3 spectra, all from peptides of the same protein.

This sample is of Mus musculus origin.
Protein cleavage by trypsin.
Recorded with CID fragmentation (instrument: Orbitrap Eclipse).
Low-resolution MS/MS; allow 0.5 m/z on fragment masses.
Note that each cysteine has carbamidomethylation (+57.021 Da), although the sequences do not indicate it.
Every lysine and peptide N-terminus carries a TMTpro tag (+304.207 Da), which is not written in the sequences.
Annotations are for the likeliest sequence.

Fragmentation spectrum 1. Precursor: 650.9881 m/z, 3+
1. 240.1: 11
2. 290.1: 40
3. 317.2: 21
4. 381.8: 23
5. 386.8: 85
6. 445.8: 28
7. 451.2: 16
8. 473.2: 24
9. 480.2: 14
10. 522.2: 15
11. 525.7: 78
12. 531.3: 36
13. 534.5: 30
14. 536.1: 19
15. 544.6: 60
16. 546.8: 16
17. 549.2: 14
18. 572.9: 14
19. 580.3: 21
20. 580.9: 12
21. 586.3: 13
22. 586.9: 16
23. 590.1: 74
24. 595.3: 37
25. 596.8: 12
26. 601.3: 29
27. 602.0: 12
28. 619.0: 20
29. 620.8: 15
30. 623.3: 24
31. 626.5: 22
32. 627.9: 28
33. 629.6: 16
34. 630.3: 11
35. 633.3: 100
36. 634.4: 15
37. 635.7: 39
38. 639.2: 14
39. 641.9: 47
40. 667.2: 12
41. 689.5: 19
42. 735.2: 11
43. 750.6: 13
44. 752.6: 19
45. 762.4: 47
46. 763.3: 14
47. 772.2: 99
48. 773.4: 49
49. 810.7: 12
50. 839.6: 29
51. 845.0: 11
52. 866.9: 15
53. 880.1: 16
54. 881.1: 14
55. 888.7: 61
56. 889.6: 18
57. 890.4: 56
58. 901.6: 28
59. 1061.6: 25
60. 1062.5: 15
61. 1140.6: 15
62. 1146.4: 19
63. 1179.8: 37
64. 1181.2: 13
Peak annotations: y7 at 772.2, y7++ at 386.8, y8 at 901.6, y8++ at 451.2, y9 at 1061.6, y9++ at 531.3, y10++ at 595.3, b2 at 534.5, b3 at 633.3, b4 at 762.4, b5 at 890.4, b7 at 1179.8, b7++ at 590.1, b8++ at 639.2, b9++ at 689.5, b12++ at 839.6, b13++ at 888.7, b13-H2O++ at 880.1, b3 iso1 at 634.4, b4 iso1 at 763.3, y9 iso1 at 1062.5
Proposed sequence: TQVEQCEPTNDAVR
How sure: high
Other contenders: n/a

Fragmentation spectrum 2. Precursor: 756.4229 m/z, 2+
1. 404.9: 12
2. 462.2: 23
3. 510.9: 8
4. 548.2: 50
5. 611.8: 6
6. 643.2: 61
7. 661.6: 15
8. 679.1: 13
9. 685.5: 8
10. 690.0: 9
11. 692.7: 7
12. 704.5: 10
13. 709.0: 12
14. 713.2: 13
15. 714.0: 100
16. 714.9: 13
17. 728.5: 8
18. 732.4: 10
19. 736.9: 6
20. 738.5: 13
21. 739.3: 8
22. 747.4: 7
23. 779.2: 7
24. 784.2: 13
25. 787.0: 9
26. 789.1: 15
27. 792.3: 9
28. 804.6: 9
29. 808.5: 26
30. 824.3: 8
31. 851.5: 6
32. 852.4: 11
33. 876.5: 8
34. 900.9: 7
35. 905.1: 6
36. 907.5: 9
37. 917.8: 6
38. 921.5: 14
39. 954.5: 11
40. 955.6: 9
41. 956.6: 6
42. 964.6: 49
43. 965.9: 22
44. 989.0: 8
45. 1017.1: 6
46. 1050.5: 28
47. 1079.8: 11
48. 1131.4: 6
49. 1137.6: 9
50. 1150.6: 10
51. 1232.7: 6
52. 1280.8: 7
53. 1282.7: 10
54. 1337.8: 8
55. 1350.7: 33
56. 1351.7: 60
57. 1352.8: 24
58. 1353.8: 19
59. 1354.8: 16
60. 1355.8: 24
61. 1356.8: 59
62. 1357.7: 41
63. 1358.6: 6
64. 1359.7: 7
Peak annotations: y4 at 462.2, y6 at 704.5, y7 at 851.5, y8 at 964.6, y10 at 1150.6, b3 at 548.2, b4 at 661.6, b5 at 808.5, b6 at 921.5, b7 at 1050.5, b8 at 1137.6, b10 at 1337.8, b4-H2O at 643.2, b9-H2O at 1232.7, p-H2O++ at 747.4
Proposed sequence: GADIFLESLSR
How sure: high
Other contenders: n/a

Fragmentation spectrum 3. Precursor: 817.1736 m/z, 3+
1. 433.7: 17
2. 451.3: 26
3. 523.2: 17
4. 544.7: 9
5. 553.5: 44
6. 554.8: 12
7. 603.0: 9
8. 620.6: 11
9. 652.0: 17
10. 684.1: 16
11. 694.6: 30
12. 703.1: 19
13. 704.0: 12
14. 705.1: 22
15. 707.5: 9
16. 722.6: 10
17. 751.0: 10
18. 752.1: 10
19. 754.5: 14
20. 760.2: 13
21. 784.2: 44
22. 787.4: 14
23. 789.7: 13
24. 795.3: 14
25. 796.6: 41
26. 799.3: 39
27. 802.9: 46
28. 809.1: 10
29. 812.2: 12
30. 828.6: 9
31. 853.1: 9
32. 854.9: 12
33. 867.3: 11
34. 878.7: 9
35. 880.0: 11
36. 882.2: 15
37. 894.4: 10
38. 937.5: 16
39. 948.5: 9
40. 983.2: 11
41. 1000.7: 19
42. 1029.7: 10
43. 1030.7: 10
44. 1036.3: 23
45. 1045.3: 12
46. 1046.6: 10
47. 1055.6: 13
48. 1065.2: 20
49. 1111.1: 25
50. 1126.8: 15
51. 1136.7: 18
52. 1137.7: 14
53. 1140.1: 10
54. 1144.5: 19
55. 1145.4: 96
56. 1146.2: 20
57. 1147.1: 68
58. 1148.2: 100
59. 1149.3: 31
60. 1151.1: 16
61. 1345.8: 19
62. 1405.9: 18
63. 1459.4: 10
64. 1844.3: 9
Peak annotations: y1 at 451.3, y6 at 948.5, y7++ at 523.2, b4++ at 553.5, b5++ at 603.0, b7++ at 703.1, b9-H2O++ at 799.3
Proposed sequence: RKPDVVTPNGLNVK
How sure: high
Other contenders: n/a

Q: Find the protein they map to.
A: Glycogen [starch] synthase, liver (Gys2, Q8VCB3).

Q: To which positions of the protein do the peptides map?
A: TQVEQCEPTNDAVR (76-89), RKPDVVTPNGLNVK (272-285), GADIFLESLSR (338-348).

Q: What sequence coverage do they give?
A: 39 of 704 residues, which is 6%.